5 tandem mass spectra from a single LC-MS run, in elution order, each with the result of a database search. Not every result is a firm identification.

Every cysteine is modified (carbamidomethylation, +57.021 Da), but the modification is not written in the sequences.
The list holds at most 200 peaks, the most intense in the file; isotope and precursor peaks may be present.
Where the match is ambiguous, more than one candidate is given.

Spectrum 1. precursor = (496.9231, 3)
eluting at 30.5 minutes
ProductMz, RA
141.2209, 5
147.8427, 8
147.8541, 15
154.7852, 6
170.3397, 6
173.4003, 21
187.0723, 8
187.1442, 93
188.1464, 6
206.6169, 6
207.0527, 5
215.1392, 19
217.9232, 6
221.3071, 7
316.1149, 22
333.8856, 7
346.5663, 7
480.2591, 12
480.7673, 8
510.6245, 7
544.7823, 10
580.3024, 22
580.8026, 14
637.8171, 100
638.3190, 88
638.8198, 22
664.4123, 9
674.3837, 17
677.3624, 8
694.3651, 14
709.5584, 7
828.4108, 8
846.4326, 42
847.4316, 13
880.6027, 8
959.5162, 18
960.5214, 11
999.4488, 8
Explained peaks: no assignments
Peptide: unidentified
Measured neutral mass: 1487.747 Da

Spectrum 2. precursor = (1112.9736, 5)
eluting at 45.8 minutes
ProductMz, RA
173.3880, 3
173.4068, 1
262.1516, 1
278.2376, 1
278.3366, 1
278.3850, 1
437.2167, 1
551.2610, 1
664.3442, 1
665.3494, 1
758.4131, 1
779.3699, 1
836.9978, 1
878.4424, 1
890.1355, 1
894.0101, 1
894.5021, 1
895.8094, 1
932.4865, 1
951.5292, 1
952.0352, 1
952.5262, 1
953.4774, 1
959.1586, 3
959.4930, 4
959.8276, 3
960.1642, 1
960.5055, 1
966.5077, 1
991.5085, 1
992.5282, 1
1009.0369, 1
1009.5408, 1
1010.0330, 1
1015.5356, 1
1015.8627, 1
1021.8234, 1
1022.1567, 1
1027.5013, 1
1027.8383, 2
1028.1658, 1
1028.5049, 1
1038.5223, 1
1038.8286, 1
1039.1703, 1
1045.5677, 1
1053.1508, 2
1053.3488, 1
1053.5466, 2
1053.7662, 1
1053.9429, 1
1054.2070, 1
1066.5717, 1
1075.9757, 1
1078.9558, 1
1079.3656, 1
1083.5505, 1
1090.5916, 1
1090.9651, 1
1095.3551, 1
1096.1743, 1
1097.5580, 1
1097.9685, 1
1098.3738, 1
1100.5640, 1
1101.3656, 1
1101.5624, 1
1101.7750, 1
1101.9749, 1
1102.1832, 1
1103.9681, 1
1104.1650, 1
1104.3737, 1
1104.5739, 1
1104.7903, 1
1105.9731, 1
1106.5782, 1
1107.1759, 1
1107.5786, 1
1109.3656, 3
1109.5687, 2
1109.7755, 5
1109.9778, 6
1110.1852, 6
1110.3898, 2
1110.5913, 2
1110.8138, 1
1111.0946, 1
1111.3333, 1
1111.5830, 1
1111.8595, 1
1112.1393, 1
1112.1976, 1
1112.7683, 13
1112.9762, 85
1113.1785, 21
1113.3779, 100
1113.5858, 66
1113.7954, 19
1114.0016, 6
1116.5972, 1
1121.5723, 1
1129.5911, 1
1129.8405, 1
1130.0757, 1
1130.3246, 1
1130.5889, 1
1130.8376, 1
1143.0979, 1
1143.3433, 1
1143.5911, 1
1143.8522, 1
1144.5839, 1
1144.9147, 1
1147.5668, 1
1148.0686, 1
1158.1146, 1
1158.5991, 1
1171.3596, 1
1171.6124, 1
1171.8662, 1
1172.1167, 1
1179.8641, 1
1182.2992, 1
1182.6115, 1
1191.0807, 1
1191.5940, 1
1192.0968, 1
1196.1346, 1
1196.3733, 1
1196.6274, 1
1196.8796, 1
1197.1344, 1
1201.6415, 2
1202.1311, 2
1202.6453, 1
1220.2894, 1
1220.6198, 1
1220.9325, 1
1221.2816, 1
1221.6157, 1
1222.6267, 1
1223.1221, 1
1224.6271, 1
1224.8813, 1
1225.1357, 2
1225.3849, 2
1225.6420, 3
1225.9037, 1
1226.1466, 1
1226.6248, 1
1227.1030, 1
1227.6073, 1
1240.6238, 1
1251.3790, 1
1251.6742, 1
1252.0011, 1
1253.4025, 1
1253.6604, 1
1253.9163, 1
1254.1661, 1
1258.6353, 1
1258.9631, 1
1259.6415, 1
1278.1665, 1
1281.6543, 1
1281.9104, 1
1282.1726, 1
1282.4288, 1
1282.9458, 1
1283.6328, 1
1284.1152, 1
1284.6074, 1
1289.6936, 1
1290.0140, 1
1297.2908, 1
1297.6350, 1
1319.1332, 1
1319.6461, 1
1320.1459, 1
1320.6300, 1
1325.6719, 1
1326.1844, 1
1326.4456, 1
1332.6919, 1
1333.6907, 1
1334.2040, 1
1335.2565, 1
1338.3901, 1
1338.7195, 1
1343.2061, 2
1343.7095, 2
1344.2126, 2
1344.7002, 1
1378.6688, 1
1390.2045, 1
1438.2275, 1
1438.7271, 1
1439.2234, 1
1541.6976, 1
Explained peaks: no assignments
Peptide: none found
Measured neutral mass: 5559.832 Da

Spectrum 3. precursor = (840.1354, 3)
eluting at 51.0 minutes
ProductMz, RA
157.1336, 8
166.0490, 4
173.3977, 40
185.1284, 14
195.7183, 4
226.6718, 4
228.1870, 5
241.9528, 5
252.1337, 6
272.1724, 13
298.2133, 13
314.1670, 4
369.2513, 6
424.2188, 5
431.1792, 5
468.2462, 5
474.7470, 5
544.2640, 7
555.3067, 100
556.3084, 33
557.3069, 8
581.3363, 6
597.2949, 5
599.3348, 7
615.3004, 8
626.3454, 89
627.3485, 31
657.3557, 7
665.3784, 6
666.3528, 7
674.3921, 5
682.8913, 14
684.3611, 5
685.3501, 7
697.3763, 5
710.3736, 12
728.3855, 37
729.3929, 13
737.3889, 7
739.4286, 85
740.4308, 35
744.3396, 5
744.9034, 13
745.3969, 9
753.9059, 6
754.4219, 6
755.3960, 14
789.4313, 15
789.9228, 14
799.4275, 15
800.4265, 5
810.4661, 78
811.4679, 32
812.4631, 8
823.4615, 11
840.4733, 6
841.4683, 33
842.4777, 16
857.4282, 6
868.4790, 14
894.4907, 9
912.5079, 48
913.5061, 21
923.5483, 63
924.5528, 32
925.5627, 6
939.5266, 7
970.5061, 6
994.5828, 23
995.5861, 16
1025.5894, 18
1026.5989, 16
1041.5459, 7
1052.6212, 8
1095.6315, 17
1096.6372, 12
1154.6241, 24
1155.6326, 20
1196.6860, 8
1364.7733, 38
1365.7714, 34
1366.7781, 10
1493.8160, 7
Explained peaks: y4 555.3067, y5 626.3454, y6 739.4286, y7 810.4661, y8 923.5483, b9 912.5079, y13 1364.7733, b7 728.3855, y6 13C 740.4308, y13 13C 1365.7714, y4 13C 556.3084, y7 13C 811.4679, y8 13C 924.5528, y5 13C 627.3485, b11 1154.6241, y9 994.5828, b9 13C 913.5061, b11 13C 1155.6326, b10 1025.5894, y10 1095.6315, b10 13C 1026.5989, y9 13C 995.5861, b2 185.1284, y13²⁺ 682.8913, y2 272.1724, b3 298.2133, b7 13C 729.3929, b7-H2O 710.3736, y10 13C 1096.6372, b8-H2O 823.4615, y13 13C2 1366.7781, b9-H2O 894.4907, a2 157.1336, y4 13C2 557.3069, y11 1196.6860, y14 1493.8160, y8 13C2 925.5627, b6-H2O 581.3363, b4 369.2513, int(ATEE) 431.1792
Peptide: AIIATEEIALEPATTALALAPWPR
Confidence: 99%
Modifications: none; Elemental formula: C116H188N28O34; Calculated monoisotopic mass: 2517.3843 Da; Explained intensity: 74%; Measured neutral mass: 2517.384 Da

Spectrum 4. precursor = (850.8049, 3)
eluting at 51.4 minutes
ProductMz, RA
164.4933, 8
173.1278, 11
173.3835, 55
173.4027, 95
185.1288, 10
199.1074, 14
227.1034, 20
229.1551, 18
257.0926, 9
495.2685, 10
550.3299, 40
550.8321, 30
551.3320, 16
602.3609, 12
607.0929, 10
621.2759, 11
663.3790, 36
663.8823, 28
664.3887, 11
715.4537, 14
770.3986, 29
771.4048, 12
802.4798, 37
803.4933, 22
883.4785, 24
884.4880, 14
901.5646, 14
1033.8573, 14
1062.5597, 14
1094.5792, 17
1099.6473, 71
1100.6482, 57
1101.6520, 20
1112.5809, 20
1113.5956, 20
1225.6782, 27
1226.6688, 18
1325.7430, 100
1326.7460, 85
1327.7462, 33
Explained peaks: y12 1325.7430, y12 13C 1326.7460, y10 1099.6473, y10 13C 1100.6482, y10²⁺ 550.3299, y7 802.4798, y12²⁺ 663.3790, y12 13C2 1327.7462, y10²⁺ 13C 550.8321, b7 770.3986, y12²⁺ 13C 663.8823, b11 1225.6782, b8 883.4785, b10 1112.5809, int(PE) 227.1034, y10 13C2 1101.6520, b10-H2O 1094.5792, y10²⁺ 13C2 551.3320, int(PT) 199.1074, y6 715.4537, b8 13C 884.4880, y8 901.5646, b7 13C 771.4048, y5 602.3609, y12²⁺ 13C2 664.3887, b2 185.1288
Peptide: LAELDDLITQLPEPTVSLIQSVR
Confidence: 90%
Modifications: none; Elemental formula: C113H192N28O38; Calculated monoisotopic mass: 2549.3952 Da; Explained intensity: 72%; Measured neutral mass: 2549.393 Da

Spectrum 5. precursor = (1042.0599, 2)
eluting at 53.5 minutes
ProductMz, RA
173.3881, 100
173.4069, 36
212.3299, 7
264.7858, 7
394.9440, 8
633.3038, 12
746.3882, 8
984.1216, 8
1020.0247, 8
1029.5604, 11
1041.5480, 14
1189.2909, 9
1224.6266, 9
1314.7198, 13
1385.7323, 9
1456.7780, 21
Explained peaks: y16 1456.7780, y14 1314.7198, y7 633.3038, y11 1029.5604, y15 1385.7323, b13 1224.6266, y8 746.3882
Peptide: GVDLEIAAGEVVALLGPSGMGK
Confidence: 90%
Modifications: none; Elemental formula: C91H155N23O30S; Calculated monoisotopic mass: 2082.1031 Da; Explained intensity: 30%; Measured neutral mass: 2082.105 Da

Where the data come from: Derived from Ferrimicrobium acidiphilum DSM 19497. Sample conditions: run type: fraction series; strain: DSM 19497; material: cells; fraction: basic reverse phase fraction 03. Peptides were generated by digestion with trypsin. The peptide ions were fragmented by HCD; the mass spectrometer was Orbitrap Fusion.